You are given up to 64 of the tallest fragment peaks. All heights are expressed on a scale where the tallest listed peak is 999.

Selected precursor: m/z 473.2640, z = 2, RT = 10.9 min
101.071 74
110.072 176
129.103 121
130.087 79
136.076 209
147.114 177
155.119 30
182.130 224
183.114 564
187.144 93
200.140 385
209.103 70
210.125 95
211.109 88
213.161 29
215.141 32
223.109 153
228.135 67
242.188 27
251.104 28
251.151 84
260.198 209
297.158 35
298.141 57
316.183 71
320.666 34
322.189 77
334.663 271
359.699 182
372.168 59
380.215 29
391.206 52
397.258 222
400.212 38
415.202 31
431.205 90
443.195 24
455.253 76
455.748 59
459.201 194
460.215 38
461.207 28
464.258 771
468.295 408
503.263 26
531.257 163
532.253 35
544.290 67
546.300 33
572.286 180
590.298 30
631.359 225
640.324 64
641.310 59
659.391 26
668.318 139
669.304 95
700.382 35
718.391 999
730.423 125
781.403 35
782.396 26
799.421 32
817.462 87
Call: QVSYAHLK
Probability correct: 99%
Mods: none
Formula: C43H68N12O12
Calculated monoisotopic mass: 944.5080 Da
Error: +5.8 ppm
Intensity explained: 75%
Backbone bonds with an ion: 7 of 7
From protein: Ketol-acid reductoisomerase (NADP(+)) (ilvC, Q6LZH4)
Position in protein: 295-302
Observed mass: 944.513 Da
Ions assigned:
147.114 y1
260.198 y2
397.258 y3
468.295 y4
631.359 y5
316.183 y5^2
718.391 y6
359.699 y6^2
817.462 y7
228.135 b2
400.212 b7^2
129.103 y1-18
130.087 y1-17
242.188 y2-18
700.382 y6-18
210.125 b2-18
211.109 b2-17
297.158 b3-18
298.141 b3-17
461.207 b4-17
531.257 b5-18
668.318 b6-18
669.304 b6-17
334.663 b6-18^2
781.403 b7-18
391.206 b7-18^2
101.071 a1
200.140 a2
464.258 precursor-18^2
209.103 int. AH
223.109 int. SY-28
251.104 int. SY
251.151 int. HL
322.189 int. AHL
372.168 int. YAH
459.201 int. SYAH
110.072 imm H
136.076 imm Y

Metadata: Species in the dataset: Nitratidesulfovibrio vulgaris str. Hildenborough and Methanococcus maripaludis S2. Sample details: material: whole cells; medium: CCMA medium, anaerobic, 37 °C; time: stationary phase. Peptides were produced with trypsin as the protease. Fragmentation: HCD; instrument: Orbitrap Exploris 480.